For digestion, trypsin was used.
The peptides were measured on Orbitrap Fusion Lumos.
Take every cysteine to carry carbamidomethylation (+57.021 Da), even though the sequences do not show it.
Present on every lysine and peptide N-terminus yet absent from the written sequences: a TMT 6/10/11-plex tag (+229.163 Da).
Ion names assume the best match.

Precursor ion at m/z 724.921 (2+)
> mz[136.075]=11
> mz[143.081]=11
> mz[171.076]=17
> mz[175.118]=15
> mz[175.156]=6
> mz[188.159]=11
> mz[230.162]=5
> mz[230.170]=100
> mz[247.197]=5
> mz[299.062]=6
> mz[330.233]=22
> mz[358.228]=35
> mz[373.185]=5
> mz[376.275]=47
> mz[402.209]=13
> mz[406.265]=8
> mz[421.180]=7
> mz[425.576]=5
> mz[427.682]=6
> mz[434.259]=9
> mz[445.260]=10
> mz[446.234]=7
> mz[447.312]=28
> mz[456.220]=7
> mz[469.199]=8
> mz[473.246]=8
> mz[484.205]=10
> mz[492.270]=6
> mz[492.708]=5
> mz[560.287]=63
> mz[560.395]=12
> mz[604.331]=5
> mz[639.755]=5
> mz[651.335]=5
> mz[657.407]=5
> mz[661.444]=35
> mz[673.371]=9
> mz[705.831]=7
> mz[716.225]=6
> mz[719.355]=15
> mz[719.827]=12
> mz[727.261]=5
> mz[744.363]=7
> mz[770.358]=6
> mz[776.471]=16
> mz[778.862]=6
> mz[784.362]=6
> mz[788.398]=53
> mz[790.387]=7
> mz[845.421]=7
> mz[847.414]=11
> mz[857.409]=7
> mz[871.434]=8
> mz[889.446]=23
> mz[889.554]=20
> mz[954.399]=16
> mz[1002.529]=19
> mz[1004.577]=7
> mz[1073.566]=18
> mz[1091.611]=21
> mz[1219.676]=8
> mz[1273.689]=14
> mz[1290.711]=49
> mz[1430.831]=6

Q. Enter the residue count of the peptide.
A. Number of residues: 9.

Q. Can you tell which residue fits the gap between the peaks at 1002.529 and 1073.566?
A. They sit 71.037 apart, and that matches alanine (A) (residue mass 71.037).

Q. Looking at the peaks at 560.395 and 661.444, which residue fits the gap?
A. They sit 101.049 apart, and that matches threonine (T) (residue mass 101.048).

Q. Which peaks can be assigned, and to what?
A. 230.170 is intact tag; 560.287 is b(3); 788.398 is b(5); 376.275 is y(1); 358.228 is b(1); 661.444 is y(4); 447.312 is y(2); 889.446 is b(6); 330.233 is a(1); 1091.611 is y(8); 889.554 is y(6); 1002.529 is b(7); 1073.566 is b(8); 776.471 is y(5); 560.395 is y(3); 445.260 is b(2); 673.371 is b(4); 871.434 is b(6)-H2O; 1004.577 is y(7)

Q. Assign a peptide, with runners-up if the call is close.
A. QSDLDTLAK (prob. 0.99)

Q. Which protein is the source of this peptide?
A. Ornithine transcarbamylase, mitochondrial (Otc, P11725), residues 145 to 153.

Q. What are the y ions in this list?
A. y1, y2, y3, y4, y5, y6, y7 and y8.